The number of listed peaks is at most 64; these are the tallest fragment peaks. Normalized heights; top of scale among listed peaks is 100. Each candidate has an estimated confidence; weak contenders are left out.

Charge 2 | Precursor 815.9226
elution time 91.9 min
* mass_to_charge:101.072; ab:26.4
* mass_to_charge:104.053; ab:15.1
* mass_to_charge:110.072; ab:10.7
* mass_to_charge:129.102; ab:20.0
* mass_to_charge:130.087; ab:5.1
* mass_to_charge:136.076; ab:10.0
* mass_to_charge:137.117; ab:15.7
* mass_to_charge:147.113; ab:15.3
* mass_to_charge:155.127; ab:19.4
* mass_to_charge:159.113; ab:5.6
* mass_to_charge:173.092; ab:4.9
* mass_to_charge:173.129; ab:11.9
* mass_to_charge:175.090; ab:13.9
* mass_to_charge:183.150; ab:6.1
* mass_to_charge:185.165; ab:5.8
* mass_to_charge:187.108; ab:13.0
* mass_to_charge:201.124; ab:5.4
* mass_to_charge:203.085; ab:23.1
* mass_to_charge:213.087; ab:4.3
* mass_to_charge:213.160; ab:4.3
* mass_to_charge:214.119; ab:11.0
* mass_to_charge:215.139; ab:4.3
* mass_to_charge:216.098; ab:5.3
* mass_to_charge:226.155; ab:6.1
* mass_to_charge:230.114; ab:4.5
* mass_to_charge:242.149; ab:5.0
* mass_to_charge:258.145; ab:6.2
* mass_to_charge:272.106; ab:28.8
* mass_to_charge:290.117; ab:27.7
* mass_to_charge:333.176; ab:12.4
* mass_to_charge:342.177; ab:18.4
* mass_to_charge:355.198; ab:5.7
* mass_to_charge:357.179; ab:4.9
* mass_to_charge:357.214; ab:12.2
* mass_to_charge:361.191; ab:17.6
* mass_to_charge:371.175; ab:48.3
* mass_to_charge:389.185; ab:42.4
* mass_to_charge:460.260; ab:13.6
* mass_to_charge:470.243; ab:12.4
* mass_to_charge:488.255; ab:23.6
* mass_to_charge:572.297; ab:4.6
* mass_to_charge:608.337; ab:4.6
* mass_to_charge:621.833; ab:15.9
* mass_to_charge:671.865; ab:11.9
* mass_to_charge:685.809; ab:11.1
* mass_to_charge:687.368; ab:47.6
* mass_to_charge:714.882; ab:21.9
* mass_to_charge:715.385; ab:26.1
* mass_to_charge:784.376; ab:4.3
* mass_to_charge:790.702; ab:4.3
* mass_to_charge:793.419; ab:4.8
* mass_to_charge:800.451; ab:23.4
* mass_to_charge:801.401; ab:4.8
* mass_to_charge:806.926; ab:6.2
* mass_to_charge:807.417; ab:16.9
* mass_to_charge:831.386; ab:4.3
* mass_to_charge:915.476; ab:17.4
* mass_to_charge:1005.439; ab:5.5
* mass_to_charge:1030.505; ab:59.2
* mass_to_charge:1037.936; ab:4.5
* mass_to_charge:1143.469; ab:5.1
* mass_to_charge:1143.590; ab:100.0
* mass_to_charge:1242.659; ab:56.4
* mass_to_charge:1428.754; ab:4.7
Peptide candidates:
  MASVVIDDLPKEGEK (almost certain)
Modifications: none | Formula: C70H119N17O25S | Error: +1.4 ppm | Bond coverage: 10 of 14 | From protein: DNA excision repair protein ERCC-6-like (ERCC6L, Q2NKX8) | Position in protein: 772-786 | Protein's organism: Homo sapiens
Fragment ions: 147.113 = y1; 333.176 = y3; 687.368 = y6; 800.451 = y7; 915.476 = y8; 1030.505 = y9; 1143.590 = y10; 572.297 = y10²⁺; 1242.659 = y11; 621.833 = y11²⁺; 1428.754 = y13; 714.882 = y13²⁺; 203.085 = b2; 290.117 = b3; 389.185 = b4; 488.255 = b5; 831.386 = b8; 129.102 = y1-H2O; 130.087 = y1-NH3; 258.145 = y2-H2O; 272.106 = b3-H2O; 371.175 = b4-H2O; 470.243 = b5-H2O; 175.090 = a2; 361.191 = a4; 460.260 = a5; 159.113 = internal SV-CO; 185.165 = internal VI-CO; 187.108 = internal SV; 213.160 = internal VI; 226.155 = internal PK; 355.198 = internal PKE; 357.214 = internal ASVV; 104.053 = M immonium; 715.385 = y13²⁺ M+1

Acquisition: Species sampled: Homo sapiens. The study asks how loss of mitochondrial DNA affects the whole cell by comparing rho0 cells with their parental osteosarcoma line 143B.TK-. Proteome, phosphoproteome and ubiquitinome were quantified by SILAC with label-swap replicates, so each run holds a mix of both cell lines. Targeted metabolomics by MRM was done alongside. Conditions of this sample: material: cells; strain: 143B.TK- and its rho0 derivative (mixed); method: SILAC labelling, Q Exactive; silac mix: rho0 cells versus parental 143B.TK- cells. The digestion used trypsin. Fragmented using HCD.